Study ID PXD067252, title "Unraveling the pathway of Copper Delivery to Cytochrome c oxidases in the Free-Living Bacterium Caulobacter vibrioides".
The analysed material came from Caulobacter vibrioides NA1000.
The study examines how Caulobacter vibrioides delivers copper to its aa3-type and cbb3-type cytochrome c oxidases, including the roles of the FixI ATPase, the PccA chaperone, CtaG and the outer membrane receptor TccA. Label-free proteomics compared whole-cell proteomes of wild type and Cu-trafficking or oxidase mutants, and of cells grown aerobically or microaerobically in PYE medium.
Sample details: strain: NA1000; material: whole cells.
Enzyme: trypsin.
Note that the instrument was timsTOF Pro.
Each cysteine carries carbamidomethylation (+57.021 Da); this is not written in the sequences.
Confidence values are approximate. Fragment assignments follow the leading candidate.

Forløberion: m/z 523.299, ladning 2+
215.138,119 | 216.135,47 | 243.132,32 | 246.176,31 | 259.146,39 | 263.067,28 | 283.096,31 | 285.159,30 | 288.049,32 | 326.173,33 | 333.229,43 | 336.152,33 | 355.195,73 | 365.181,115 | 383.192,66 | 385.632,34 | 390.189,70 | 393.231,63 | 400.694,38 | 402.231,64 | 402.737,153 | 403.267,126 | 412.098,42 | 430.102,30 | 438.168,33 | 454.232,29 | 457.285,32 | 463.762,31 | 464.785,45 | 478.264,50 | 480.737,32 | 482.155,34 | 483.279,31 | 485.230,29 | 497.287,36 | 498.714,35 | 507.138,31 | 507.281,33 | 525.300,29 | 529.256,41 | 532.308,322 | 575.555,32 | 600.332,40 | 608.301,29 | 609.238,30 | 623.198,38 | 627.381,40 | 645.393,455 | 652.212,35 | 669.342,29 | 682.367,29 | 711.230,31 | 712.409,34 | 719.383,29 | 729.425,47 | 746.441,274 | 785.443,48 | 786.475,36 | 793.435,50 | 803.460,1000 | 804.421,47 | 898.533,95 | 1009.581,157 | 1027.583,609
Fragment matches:
  215.138 a2
  243.132 b2
  383.192 b4-H2O
  393.231 y8-H2O 2+
  402.231 y8 2+
  403.267 y4
  532.308 y5
  627.381 y6-H2O
  645.393 y6
  746.441 y7
  803.460 y8
  898.533 y9-H2O
ID: ELGTLEAGKK (very high, 99%)
Mods: none; Monoisotopic mass: 1044.5815 Da; Explained intensity: 49%; Protein: Metal-dependent hydrolase (CCNA_00695, A0A0H3C7L1); Taxon: Caulobacter vibrioides; Order not fixed by the main ion series: E1-L2, A7-K10